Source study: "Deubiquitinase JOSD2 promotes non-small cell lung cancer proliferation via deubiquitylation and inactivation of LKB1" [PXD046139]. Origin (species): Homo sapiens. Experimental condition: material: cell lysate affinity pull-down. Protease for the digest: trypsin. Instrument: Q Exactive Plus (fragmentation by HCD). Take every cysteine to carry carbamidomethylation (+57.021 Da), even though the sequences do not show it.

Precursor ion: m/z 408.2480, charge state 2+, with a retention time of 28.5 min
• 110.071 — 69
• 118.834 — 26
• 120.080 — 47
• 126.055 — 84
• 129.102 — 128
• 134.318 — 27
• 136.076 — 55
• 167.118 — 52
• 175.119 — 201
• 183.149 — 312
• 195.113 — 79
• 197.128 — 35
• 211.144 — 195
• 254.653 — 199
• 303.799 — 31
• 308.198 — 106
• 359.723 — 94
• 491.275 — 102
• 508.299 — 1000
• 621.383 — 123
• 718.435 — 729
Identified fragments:
175.119	y1+ +R
508.299	y4+ +PVH
254.653	y4++
621.383	y5+ +I
718.435	y6+ +P
359.723	y6++
195.113	b2+ +PP
308.198	b3+ +I
491.275	y4-NH3+
167.118	a2+
183.149	internal PI-CO
197.128	internal PV
211.144	internal PI
110.071	imm. H
Peptide: PPIPVHR
Match confidence: probable
Mods: none
Elemental formula: C38H62N12O8
Error: +0.1 ppm
Matched intensity: 89%
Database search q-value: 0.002
Organism: Homo sapiens
Measured neutral mass: 814.481 Da
Specificity: one end was not made by the enzyme